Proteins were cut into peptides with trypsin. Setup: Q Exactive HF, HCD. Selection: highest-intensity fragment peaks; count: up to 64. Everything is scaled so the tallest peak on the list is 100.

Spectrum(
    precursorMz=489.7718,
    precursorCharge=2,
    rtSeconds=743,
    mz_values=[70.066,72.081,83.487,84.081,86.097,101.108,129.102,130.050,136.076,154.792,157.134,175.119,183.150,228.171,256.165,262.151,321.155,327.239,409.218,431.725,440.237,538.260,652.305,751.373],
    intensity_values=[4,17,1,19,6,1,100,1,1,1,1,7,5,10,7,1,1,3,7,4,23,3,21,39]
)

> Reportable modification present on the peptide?
No, none to report.

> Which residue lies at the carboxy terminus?
Arginine, R.

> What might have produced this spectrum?
VKVNEAYR
Probability correct: 0.99

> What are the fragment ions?
mz,ion
751.373,y6+
440.237,y7++
652.305,y5+
84.081,immonium K-NH3
72.081,immonium V
228.171,b2+
409.218,y3+
175.119,y1+
431.725,y7-NH3++
327.239,b3+
538.260,y4+
136.076,immonium Y
101.108,immonium K
321.155,y2-NH3+

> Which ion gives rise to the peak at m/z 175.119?
The peak at m/z 175.119 is the ion y1+, which here means the last residue (R), charge 1+.

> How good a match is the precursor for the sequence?
The mass error is -0.4 ppm, as the calculated m/z is 489.7720.

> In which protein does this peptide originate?
Brevican core protein (BCAN, Q96GW7), residues 98 to 105.